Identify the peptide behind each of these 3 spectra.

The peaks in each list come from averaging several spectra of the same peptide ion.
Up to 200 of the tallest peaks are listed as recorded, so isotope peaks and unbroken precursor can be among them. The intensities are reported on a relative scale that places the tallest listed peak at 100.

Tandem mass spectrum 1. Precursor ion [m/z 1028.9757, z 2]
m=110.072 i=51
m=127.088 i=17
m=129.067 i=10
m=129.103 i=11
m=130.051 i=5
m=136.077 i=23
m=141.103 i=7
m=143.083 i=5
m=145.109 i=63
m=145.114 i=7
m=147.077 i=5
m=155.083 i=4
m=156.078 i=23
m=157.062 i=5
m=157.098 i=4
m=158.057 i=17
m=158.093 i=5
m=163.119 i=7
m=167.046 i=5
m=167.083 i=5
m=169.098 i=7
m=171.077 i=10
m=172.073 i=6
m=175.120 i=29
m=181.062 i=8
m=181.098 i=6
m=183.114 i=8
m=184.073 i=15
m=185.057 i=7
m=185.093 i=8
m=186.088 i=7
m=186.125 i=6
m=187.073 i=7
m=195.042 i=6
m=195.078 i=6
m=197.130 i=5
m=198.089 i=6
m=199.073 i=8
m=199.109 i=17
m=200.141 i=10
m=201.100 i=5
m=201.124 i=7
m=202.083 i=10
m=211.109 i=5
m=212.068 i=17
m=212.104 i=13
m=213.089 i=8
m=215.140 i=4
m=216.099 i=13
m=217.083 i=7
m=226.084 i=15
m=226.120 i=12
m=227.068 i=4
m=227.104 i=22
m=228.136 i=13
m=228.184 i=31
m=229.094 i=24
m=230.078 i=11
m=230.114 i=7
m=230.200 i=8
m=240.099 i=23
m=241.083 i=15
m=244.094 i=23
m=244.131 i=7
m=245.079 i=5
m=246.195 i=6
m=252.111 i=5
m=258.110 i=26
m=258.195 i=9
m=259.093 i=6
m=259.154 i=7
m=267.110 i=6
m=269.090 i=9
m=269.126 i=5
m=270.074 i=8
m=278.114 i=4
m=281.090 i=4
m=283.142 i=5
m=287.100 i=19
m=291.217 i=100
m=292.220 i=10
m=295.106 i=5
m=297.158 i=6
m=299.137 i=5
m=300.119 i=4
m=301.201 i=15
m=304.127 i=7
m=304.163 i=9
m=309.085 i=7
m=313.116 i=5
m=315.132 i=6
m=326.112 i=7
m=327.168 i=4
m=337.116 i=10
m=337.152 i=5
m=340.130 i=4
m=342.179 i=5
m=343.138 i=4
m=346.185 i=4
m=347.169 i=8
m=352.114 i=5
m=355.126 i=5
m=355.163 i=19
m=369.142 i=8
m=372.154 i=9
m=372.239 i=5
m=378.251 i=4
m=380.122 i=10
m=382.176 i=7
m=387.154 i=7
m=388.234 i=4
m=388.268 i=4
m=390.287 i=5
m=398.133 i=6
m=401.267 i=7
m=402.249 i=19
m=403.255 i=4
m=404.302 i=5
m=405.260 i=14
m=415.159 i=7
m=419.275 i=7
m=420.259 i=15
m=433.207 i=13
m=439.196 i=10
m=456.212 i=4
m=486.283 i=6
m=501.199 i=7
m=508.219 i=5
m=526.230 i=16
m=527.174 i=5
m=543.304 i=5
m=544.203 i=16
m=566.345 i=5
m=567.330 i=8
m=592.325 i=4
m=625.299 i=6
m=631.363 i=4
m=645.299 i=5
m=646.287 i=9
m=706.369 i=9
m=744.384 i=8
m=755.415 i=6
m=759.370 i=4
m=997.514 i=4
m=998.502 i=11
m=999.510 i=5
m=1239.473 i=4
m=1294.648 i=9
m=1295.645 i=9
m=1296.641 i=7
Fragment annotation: 175.120 -> y1 +R; 304.163 -> y2 +E; 433.207 -> y3 +E; 258.195 -> b1 +(itraq4)-I; 372.239 -> b2 +N; 486.283 -> b3 +N; 543.304 -> b4 +G; 744.384 -> b6 +SN; 158.093 -> y1-17; 230.200 -> a1; 136.077 -> imm Y; 145.109 -> whole tag
Call: (itraq4)-INNGSNIYNFNNDEER, highly likely

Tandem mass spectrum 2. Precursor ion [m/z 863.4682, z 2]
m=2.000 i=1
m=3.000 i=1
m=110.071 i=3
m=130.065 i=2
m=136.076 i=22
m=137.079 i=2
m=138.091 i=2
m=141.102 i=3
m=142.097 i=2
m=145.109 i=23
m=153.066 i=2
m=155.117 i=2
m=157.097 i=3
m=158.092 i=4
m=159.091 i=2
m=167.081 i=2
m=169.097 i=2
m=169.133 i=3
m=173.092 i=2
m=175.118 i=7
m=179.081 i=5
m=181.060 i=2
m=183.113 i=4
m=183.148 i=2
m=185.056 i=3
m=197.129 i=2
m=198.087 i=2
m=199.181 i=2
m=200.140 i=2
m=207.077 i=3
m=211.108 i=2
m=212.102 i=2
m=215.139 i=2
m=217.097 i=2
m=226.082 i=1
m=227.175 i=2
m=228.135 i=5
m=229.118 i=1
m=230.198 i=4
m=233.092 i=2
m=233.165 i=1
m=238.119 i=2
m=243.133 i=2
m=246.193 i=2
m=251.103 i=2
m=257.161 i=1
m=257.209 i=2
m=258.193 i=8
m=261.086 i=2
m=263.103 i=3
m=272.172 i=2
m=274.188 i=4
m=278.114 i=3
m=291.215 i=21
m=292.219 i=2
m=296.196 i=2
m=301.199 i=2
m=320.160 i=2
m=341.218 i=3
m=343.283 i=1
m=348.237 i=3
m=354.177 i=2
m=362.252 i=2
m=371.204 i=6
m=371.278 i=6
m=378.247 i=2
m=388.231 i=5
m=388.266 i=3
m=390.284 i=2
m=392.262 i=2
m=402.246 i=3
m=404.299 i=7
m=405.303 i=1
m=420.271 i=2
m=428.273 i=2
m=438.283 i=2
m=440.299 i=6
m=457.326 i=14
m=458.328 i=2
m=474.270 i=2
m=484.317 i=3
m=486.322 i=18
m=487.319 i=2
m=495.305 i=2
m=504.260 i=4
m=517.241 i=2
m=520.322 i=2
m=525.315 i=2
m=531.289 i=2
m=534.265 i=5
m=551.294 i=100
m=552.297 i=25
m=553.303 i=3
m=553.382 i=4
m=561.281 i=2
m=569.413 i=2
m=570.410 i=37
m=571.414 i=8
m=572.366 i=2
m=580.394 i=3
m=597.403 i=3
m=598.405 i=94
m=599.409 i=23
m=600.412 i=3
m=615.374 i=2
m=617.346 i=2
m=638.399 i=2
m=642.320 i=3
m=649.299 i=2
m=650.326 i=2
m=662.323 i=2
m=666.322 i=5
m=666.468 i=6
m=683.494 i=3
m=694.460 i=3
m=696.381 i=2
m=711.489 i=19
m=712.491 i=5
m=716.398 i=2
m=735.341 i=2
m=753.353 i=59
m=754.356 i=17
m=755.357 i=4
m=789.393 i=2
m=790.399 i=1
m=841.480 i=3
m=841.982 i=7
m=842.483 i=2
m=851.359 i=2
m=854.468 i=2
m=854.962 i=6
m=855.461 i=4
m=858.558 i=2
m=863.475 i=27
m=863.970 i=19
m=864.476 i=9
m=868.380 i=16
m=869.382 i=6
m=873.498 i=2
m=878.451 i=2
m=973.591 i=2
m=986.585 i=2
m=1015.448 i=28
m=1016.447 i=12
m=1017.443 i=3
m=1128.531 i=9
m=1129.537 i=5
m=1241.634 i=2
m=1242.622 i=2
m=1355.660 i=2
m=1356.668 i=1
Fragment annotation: 175.118 -> y1 +R; 274.188 -> y2 +V; 388.231 -> y3 +N; 551.294 -> y4 +Y; 666.322 -> y5 +D; 753.353 -> y6 +S; 868.380 -> y7 +D; 1015.448 -> y8 +F; 1128.531 -> y9 +I; 1355.660 -> y11 +NL; 258.193 -> b1 +(itraq4)-L; 371.278 -> b2 +L; 598.405 -> b4 +NL; 711.489 -> b5 +I; 858.558 -> b6 +F; 973.591 -> b7 +D; 158.092 -> y1-17; 257.161 -> y2-17; 371.204 -> y3-17; 534.265 -> y4-17; 649.299 -> y5-17; 735.341 -> y6-18; 851.359 -> y7-17; 580.394 -> b4-18; 694.460 -> b5-17; 230.198 -> a1; 343.283 -> a2; 457.326 -> a3; 570.410 -> a4; 683.494 -> a5; 854.468 -> precursor-18(2+); 854.962 -> precursor-17(2+); 863.475 -> precursor(2+); 199.181 -> int LI-28; 200.140 -> int LN-28; 227.175 -> int LI; 228.135 -> int LN; 263.103 -> int FD; 278.114 -> int YN; 341.218 -> int LNL; 136.076 -> imm Y; 145.109 -> whole tag; 137.079 -> imm Y iso1; 458.328 -> a3 iso1; 552.297 -> y4 iso1; 553.303 -> y4 iso2; 571.414 -> a4 iso1; 599.409 -> b4 iso1; 600.412 -> b4 iso2; 712.491 -> b5 iso1; 754.356 -> y6 iso1; 755.357 -> y6 iso2; 855.461 -> precursor-17(2+) iso1; 863.970 -> precursor(2+) iso1; 864.476 -> precursor(2+) iso2; 869.382 -> y7 iso1; 1016.447 -> y8 iso1; 1017.443 -> y8 iso2; 1129.537 -> y9 iso1; 1356.668 -> y11 iso1
Call: (itraq4)-LLNLIFDSDYNVR, almost certain

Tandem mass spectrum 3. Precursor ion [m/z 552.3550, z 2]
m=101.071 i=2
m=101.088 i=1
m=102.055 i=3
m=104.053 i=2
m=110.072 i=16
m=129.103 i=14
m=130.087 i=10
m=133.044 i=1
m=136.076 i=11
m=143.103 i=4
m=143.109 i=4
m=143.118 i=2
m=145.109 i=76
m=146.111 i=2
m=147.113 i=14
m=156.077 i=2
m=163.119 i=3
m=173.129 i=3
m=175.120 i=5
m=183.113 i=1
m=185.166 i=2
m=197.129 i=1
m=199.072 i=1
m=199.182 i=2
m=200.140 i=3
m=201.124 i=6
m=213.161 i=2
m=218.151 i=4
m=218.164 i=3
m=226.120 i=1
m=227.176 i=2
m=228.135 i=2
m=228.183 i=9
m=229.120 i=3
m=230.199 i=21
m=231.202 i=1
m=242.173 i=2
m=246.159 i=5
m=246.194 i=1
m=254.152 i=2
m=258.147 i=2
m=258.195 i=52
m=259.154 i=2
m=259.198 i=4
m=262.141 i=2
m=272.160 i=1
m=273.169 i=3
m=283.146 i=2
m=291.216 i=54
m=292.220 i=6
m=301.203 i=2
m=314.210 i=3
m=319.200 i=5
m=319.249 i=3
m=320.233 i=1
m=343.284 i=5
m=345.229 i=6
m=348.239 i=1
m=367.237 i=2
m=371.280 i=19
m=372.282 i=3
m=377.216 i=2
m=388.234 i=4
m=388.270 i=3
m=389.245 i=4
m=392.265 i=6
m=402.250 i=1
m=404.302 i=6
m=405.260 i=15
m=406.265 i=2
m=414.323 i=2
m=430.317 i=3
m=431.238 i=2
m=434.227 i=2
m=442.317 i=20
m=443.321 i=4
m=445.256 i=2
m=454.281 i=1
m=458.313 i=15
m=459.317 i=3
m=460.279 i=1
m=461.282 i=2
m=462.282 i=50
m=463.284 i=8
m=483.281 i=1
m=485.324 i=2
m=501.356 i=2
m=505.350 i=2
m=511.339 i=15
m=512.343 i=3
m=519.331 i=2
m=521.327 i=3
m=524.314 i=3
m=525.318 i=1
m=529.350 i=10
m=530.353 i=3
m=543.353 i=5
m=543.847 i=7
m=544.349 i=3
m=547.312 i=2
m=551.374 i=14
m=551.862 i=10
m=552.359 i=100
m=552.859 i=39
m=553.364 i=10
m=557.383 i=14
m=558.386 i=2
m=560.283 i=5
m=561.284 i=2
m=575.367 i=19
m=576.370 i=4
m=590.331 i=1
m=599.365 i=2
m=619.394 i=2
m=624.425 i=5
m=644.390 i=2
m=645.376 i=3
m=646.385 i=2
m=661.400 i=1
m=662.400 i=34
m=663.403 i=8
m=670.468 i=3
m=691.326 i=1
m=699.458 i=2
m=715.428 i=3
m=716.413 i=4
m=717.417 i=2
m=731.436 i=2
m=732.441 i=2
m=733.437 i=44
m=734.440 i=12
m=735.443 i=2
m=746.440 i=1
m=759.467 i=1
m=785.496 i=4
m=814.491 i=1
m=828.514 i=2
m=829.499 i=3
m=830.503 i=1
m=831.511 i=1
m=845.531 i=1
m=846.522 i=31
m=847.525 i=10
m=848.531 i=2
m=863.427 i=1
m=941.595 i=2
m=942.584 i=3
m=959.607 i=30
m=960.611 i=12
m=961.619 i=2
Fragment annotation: 291.216 -> y1 +K(itraq4); 405.260 -> y2 +N; 462.282 -> y3 +G; 575.367 -> y4 +I; 662.400 -> y5 +S; 733.437 -> y6 +A; 846.522 -> y7 +I; 258.195 -> b1 +(itraq4)-L; 371.280 -> b2 +I; 442.317 -> b3 +A; 529.350 -> b4 +S; 699.458 -> b6 +IG; 388.234 -> y2-17; 445.256 -> y3-17; 644.390 -> y5-18; 645.376 -> y5-17; 715.428 -> y6-18; 716.413 -> y6-17; 828.514 -> y7-18; 829.499 -> y7-17; 511.339 -> b4-18; 624.425 -> b5-18; 230.199 -> a1; 343.284 -> a2; 414.323 -> a3; 501.356 -> a4; 543.353 -> precursor-18(2+); 543.847 -> precursor-17(2+); 552.359 -> precursor(2+); 173.129 -> int SI-28; 183.113 -> int SI-18; 201.124 -> int SI; 254.152 -> int IAS-18; 258.147 -> int SIG; 272.160 -> int IAS; 145.109 -> whole tag; 146.111 -> whole tag iso1; 231.202 -> a1 iso1; 259.198 -> b1 iso1; 292.220 -> y1 iso1; 372.282 -> b2 iso1; 406.265 -> y2 iso1; 443.321 -> b3 iso1; 463.284 -> y3 iso1; 512.343 -> b4-18 iso1; 530.353 -> b4 iso1; 544.349 -> precursor-17(2+) iso1; 552.859 -> precursor(2+) iso1; 553.364 -> precursor(2+) iso2; 576.370 -> y4 iso1; 646.385 -> y5-17 iso1; 663.403 -> y5 iso1; 717.417 -> y6-17 iso1; 734.440 -> y6 iso1; 735.443 -> y6 iso2; 830.503 -> y7-17 iso1; 831.511 -> y7-17 iso2; 847.525 -> y7 iso1; 848.531 -> y7 iso2
Call: (itraq4)-LIASIGNK(itraq4), almost certain

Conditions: Species of origin: Plasmodium falciparum. Peptides were fragmented with HCD.